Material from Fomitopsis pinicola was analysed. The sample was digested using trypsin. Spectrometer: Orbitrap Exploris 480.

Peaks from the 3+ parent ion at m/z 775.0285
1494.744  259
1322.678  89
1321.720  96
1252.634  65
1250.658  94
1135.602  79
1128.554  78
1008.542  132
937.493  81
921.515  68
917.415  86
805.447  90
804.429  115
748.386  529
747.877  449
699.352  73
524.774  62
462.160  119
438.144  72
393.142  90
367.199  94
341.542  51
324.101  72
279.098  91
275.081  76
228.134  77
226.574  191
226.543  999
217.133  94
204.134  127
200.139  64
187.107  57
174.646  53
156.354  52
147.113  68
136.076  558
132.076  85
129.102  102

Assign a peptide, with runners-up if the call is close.
YDNC(+57.02)YIPFDDVIREGVYGK
Match confidence: 99%
Also possible: nothing close

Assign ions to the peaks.
129.102 = y1-H2O, 136.076 = imm Y, 147.113 = y1, 187.107 = y2-NH3, 204.134 = y2, 279.098 = b2, 367.199 = y3, 393.142 = b3, 438.144 = internal-NC(+57.02)Y, 699.352 = y12^2, 747.877 = y13^2, 804.429 = y14^2, 921.515 = y8, 1135.602 = y10, 1250.658 = y11, 1494.744 = y13